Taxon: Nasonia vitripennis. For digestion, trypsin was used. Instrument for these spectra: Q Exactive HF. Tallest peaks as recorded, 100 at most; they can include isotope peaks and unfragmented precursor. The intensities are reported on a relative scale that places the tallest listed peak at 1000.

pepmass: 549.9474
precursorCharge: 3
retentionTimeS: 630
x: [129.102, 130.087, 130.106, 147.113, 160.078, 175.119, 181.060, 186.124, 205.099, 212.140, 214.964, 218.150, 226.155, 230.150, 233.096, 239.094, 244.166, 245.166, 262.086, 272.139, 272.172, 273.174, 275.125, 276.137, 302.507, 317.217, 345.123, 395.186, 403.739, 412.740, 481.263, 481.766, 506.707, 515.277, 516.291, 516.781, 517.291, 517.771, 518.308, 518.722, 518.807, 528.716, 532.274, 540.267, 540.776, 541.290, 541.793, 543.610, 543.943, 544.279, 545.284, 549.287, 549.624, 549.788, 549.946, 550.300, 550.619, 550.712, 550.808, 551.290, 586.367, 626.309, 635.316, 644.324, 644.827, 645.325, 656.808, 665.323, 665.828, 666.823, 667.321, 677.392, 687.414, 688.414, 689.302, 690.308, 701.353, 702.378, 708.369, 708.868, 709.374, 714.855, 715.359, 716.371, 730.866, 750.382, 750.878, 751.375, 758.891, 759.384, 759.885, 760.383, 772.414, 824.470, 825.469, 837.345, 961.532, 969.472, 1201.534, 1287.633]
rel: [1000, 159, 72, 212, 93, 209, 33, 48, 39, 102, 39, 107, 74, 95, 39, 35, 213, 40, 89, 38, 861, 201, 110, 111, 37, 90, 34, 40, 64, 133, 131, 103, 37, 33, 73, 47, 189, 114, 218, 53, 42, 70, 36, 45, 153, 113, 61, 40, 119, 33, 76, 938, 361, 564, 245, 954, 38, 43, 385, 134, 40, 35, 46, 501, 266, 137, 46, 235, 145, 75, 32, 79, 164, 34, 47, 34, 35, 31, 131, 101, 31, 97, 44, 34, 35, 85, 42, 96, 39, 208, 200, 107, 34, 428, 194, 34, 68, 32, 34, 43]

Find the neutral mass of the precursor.
First m/z − 1.00728, then × 3: 1646.820 Da.

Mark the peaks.
129.10 [y1-H2O] | 644.32 [y6] | 549.95 [p^3] | 244.17 [y2] | 147.11 [y1] | 130.09 [y1-NH3] | 645.33 [y6 isotope] | 708.37 [y13^2] | 543.94 [p-H2O^3] | 541.29 [b5-H2O] | 708.87 [y13^2 isotope] | 751.38 [b14^2] | 750.38 [y14-NH3^2] | 545.28 [y10^2] | 226.16 [y2-H2O] | 130.11 [y1-H2O isotope] | 635.32 [y12-H2O^2] | 1287.63 [y12] | 750.88 [y14-NH3^2 isotope] | 233.10 [b2] | 205.10 [a2] | 758.89 [y14^2] | 626.31 [y6-H2O] | 772.41 [y7] | 515.28 [y5] | 544.28 [p-H2O^3 isotope] | 709.37 [y13^2 2nd isotope]

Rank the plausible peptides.
1. MTKPTSTEKESPSPK, probability 99%

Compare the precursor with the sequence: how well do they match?
By calculation the m/z is 549.9468, which means an error of +1.1 ppm.

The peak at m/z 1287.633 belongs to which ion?
Peak at m/z 1287.633, assigned y12: the last 12 residues (PTSTEKESPSPK), charge 1+.

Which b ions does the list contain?
b2 and b14.